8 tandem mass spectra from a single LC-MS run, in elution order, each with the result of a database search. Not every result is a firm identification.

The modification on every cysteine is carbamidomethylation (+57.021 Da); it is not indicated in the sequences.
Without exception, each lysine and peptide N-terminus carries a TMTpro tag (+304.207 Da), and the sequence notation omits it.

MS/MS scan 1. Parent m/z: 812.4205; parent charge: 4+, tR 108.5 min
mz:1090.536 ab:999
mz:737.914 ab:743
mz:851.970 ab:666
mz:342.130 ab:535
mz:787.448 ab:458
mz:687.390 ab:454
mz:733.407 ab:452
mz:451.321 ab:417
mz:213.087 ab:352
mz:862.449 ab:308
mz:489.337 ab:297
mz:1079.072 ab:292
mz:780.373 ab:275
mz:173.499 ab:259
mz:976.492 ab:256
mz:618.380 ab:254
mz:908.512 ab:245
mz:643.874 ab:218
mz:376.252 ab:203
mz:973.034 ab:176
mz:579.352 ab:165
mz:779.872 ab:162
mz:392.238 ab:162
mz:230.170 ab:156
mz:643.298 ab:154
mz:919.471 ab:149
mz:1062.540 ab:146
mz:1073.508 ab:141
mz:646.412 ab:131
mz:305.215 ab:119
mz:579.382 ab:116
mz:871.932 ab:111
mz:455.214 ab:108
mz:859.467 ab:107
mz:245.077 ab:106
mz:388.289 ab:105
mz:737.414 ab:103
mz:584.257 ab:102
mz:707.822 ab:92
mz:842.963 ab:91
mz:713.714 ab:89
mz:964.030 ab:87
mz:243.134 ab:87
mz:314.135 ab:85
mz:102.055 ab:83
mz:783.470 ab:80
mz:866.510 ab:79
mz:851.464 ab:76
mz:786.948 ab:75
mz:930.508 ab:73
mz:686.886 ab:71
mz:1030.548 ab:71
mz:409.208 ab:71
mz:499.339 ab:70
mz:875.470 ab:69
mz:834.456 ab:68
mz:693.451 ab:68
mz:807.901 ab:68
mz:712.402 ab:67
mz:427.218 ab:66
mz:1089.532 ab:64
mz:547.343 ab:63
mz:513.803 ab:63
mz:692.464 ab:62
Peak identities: 451.321 (y1+); 499.339 (y3++); 579.352 (y4++); 643.874 (y5++); 687.390 (y6++); 737.914 (y7++); 787.448 (y8++); 851.970 (y9++); 908.512 (y10++); 973.034 (y11++); 1030.548 (y12++); 1079.072 (y13++); 376.252 (b1+); 489.337 (b2+); 618.380 (b3+); 733.407 (b4+); 862.449 (b5+); 919.471 (b6+); 976.492 (b7+); 1090.536 (b8+); 842.963 (y9-H2O++); 964.030 (y11-H2O++); 1073.508 (b8-NH3+); 834.456 (a5+); 1062.540 (a8+); 213.087 (PD internal); 243.134 (IE internal); 245.077 (ED internal); 342.130 (PDE internal); 455.214 (PDEI internal); 584.257 (PDEIE internal); 102.055 (imm(E)); 305.215 (cleaved tag)
Top hit: AIEDEGGNPDEIEVTSECNKK 0.99
Bond coverage: 19 of 20; Source protein: Scaffold attachment factor B1 (Safb, D3YXK2); Protein positions: 64-84; Organism: Mus musculus

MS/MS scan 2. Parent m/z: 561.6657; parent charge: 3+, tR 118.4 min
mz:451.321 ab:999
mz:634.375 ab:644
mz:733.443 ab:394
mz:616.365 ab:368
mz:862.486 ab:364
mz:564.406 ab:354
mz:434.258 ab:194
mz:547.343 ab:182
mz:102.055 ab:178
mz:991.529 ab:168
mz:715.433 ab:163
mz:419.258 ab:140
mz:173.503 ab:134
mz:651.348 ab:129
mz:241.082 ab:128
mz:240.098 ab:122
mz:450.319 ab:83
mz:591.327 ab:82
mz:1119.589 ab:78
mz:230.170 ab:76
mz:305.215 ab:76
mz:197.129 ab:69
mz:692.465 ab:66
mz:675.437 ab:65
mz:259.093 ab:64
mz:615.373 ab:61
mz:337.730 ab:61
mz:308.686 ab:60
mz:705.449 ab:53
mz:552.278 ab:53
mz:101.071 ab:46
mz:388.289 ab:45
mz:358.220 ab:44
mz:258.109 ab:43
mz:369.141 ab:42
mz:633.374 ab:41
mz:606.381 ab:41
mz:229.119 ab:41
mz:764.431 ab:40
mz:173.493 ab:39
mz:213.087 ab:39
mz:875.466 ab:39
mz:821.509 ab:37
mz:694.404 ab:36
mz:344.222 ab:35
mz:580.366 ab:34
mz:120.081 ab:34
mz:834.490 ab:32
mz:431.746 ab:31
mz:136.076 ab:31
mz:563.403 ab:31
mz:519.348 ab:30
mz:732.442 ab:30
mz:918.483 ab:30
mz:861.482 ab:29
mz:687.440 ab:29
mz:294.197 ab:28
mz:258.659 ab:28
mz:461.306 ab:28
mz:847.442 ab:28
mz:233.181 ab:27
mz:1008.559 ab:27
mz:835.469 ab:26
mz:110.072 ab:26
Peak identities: 451.321 (y1+); 564.406 (y2+); 692.465 (y3+); 821.509 (y4+); 434.258 (b1+); 547.343 (b2+); 634.375 (b3+); 733.443 (b4+); 862.486 (b5+); 991.529 (b6+); 1119.589 (b7+); 675.437 (y3-NH3+); 616.365 (b3-H2O+); 715.433 (b4-H2O+); 519.348 (a2+); 606.381 (a3+); 705.449 (a4+); 834.490 (a5+); 229.119 (VE internal); 240.098 (EQ-H2O internal); 241.082 (EE-H2O internal); 258.109 (EQ internal); 259.093 (EE internal); 101.071 (imm(Q)); 102.055 (imm(E)); 305.215 (cleaved tag)
Top hit: ELSVEEQIK 0.99
Bond coverage: 8 of 8; Source protein: LIM domain and actin-binding protein 1 (Lima1, Q9ERG0); Protein positions: 733-741; Organism: Mus musculus

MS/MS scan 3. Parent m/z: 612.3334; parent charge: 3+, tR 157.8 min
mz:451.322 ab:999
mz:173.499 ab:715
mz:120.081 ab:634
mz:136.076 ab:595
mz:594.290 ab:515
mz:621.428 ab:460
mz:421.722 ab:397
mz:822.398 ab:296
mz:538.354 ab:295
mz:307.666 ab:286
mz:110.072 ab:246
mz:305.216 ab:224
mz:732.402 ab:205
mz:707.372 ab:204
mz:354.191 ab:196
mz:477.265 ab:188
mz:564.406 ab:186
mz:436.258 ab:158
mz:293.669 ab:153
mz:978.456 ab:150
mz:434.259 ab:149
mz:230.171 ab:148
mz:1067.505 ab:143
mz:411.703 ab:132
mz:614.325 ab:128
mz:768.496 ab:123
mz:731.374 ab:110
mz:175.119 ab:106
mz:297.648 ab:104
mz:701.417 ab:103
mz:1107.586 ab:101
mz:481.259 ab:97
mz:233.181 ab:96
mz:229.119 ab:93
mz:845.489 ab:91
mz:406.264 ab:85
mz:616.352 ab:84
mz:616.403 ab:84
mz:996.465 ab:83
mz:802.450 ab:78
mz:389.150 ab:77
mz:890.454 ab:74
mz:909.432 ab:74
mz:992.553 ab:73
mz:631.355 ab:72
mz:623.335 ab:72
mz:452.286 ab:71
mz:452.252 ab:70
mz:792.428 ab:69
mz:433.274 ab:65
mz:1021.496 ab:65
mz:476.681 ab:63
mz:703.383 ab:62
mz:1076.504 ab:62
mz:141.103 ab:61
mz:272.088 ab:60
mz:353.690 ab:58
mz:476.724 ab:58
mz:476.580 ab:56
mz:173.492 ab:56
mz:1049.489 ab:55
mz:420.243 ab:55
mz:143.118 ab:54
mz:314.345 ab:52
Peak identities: 451.322 (y1+); 564.406 (y2+); 621.428 (y3+); 768.496 (y4+); 434.259 (b1+); 594.290 (b2+); 707.372 (b3+); 822.398 (b4+); 909.432 (b5+); 996.465 (b6+); 1067.505 (b7+); 978.456 (b6-H2O+); 1049.489 (b7-H2O+); 406.264 (a1+); 389.150 (CLD internal); 120.081 (imm(F)); 305.216 (cleaved tag)
Top hit: ECLDSSAFGIK 0.99
Bond coverage: 10 of 10; Source protein: Microtubule-actin cross-linking factor 1, isoforms 6/7 (Macf1, Q69ZZ9); Protein positions: 1057-1067; Organism: Mus musculus

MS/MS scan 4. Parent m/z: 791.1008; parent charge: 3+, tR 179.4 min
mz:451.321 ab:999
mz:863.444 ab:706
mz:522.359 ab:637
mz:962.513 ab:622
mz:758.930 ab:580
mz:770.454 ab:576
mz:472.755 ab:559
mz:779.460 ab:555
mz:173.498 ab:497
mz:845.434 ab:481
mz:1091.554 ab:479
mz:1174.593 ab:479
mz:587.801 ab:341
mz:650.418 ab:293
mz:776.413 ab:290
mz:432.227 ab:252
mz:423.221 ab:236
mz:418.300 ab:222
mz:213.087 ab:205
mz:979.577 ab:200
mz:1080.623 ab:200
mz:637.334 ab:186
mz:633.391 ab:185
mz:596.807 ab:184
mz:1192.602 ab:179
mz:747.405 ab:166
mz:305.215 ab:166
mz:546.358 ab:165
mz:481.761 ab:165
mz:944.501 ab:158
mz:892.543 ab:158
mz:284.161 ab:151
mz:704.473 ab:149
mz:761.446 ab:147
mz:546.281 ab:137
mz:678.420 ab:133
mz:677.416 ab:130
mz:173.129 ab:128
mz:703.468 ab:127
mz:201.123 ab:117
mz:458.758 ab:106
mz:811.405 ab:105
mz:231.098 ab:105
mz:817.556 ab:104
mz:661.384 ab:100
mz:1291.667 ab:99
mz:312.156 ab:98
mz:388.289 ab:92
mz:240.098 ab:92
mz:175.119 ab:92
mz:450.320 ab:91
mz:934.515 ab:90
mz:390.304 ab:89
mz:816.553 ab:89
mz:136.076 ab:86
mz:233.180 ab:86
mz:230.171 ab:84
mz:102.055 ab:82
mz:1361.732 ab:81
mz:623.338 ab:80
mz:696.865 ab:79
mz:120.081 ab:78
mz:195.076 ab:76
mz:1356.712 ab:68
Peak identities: 451.321 (y1+); 522.359 (y2+); 650.418 (y3+); 779.460 (y4+); 892.543 (y5+); 979.577 (y6+); 1080.623 (y7+); 418.300 (b1+); 546.358 (b2+); 661.384 (b3+); 776.413 (b4+); 863.444 (b5+); 962.513 (b6+); 1091.554 (b7+); 1192.602 (b8+); 1291.667 (b9+); 761.446 (y4-H2O+); 845.434 (b5-H2O+); 944.501 (b6-H2O+); 1174.593 (b8-H2O+); 390.304 (a1+); 633.391 (a3+); 934.515 (a6+); 173.129 (TV-CO internal); 201.123 (TV internal); 213.087 (ET-H2O internal); 231.098 (ET internal); 102.055 (imm(E)); 305.215 (cleaved tag)
Top hit: LQDDSVETVTSIEQAK 0.99
Bond coverage: 15 of 15; Source protein: Protein farnesyltransferase subunit beta (Fntb, Q8K2I1); Protein positions: 35-50; Organism: Mus musculus

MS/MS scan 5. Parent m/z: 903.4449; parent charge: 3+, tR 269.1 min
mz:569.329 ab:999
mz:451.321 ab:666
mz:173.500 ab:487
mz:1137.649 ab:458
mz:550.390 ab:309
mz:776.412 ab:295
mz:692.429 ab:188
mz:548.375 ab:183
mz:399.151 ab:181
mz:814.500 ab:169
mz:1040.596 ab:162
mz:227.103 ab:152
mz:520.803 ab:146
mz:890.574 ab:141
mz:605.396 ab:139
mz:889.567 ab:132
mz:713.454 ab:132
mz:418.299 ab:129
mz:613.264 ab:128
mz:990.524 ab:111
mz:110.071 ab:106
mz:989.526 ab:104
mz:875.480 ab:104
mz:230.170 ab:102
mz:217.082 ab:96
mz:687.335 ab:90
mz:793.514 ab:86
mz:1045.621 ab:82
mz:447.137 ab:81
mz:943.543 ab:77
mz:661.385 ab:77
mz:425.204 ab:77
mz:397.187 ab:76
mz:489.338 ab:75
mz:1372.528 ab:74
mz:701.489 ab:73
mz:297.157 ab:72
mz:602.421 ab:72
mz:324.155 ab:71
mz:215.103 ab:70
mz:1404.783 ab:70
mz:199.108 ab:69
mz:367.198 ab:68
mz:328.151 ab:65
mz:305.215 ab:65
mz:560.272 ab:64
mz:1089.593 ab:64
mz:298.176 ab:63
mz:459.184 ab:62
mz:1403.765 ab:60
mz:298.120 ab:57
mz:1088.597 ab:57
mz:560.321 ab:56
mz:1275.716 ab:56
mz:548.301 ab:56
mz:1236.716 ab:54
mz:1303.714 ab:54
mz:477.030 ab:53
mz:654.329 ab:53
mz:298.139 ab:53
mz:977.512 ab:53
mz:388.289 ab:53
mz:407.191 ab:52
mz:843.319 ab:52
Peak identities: 451.321 (y1+); 776.412 (b5+); 875.480 (b6+); 990.524 (b7+); 305.215 (cleaved tag)
Top hit: DGGIEVDESDEFIREDM(+15.99)K 0.60; other 0.40
Apparently also in the isolation window: GEGLDVNVTLPEGDISISGPK (3+, m/z 902.50): 548.301 (b3+); 548.375 (y2+); 605.396 (y3+); 661.385 (b4+); 692.429 (y4+); 989.526 (b7+); 1088.597 (b8+); 1403.765 (y11+)

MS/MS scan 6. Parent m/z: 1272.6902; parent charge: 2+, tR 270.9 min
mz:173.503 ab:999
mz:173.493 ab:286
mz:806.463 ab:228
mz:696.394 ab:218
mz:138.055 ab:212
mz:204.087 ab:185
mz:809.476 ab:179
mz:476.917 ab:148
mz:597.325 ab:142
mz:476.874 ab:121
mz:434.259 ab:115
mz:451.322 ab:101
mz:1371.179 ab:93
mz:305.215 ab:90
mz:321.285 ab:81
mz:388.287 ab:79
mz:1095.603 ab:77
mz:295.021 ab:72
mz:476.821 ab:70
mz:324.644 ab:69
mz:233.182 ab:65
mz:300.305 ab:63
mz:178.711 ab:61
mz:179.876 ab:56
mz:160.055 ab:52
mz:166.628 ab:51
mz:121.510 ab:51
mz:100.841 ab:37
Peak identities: 451.322 (y1+); 806.463 (y4+); 434.259 (b1+); 597.325 (b2+); 696.394 (b3+); 809.476 (b4+); 305.215 (cleaved tag)
Top hit: EYVLPSFEVQLEPEEK 0.90
Bond coverage: 6 of 15; Source protein: Complement C3 (C3, Q2UVX4); Protein positions: 225-240; Organism: Bos taurus

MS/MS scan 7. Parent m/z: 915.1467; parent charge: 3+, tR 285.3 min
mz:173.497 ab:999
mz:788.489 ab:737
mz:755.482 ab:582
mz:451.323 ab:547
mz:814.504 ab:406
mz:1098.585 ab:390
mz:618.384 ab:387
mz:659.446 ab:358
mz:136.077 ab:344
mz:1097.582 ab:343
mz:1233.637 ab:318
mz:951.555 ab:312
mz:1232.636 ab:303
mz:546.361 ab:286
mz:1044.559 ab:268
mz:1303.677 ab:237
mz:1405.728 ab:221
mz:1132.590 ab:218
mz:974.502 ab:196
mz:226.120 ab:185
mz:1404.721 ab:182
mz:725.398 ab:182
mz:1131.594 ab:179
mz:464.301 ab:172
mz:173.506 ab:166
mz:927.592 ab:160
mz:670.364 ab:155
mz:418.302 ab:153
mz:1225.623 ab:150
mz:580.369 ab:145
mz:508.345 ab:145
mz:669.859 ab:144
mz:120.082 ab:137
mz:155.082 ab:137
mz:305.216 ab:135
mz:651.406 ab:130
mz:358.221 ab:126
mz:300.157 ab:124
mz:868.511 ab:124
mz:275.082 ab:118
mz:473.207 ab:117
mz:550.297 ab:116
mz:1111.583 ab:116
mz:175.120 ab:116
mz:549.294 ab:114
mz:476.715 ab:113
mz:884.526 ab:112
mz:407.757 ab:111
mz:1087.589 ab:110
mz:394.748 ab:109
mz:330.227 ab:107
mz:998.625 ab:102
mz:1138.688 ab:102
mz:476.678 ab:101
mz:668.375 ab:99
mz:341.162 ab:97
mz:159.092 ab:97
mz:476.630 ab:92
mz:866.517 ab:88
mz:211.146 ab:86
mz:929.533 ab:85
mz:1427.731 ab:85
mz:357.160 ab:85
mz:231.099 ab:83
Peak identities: 451.323 (y1+); 580.369 (y2+); 651.406 (y3+); 974.502 (y5+); 1087.589 (y6+); 1427.731 (y9+); 618.384 (b3+); 814.504 (b5+); 927.592 (b6+); 998.625 (b7+); 1111.583 (y17-NH3++); 1138.688 (b9-H2O+); 341.162 (PGW internal); 136.077 (imm(Y)); 159.092 (imm(W)); 305.216 (cleaved tag)
Top hit: EALPVLASACPGWICYAEK 0.90
Bond coverage: 10 of 18; Source protein: Cytosolic iron-sulfur assembly component 3 (Ciao3, Q7TMW6); Protein positions: 181-199; Organism: Mus musculus
Apparently also in the isolation window: LQLEYCNLTATSCEPLASVLR (3+, m/z 914.81): 175.120 (y1+); 546.361 (b2+); 659.446 (b3+); 755.482 (y7+); 788.489 (b4+); 884.526 (y8+); 951.555 (b5+); 1044.559 (y9+); 1131.594 (y10+); 1232.636 (y11+); 1303.677 (y12+); 1404.721 (y13+)

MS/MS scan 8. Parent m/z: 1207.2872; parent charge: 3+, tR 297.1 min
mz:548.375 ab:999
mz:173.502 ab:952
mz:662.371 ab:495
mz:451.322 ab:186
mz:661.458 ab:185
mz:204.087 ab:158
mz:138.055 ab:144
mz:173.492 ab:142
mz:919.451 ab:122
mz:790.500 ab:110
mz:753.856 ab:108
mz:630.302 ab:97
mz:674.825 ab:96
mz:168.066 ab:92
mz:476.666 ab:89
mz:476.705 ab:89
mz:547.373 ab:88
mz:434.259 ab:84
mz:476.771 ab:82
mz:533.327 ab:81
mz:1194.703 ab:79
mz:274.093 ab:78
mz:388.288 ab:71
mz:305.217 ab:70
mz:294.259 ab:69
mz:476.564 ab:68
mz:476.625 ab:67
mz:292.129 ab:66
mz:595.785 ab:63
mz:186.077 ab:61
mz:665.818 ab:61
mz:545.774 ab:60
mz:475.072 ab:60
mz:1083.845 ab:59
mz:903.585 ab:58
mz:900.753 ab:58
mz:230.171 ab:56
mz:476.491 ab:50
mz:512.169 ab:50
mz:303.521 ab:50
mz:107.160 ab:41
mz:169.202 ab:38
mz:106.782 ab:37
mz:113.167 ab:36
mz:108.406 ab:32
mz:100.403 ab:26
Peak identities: 451.322 (y1+); 548.375 (y2+); 661.458 (y3+); 790.500 (y4+); 903.585 (y5+); 1194.703 (y7+); 434.259 (b1+); 533.327 (b2+); 662.371 (b3+); 919.451 (b5+); 292.129 (YQ internal); 305.217 (cleaved tag)
Top hit: EVEPCSTTSASAADLSSLTDVYQLELPK 0.90
Bond coverage: 10 of 27; Source protein: Multiple PDZ domain protein (Mpdz, Q8VBX6); Protein positions: 1449-1476; Organism: Mus musculus

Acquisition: Derived from Mus musculus. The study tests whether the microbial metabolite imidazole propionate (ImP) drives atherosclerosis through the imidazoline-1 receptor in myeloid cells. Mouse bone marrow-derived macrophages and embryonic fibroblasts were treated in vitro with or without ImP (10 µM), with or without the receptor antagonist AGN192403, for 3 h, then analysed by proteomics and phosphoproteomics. Protein cleavage by trypsin. MS instrument: Orbitrap Fusion | fragmentation: HCD.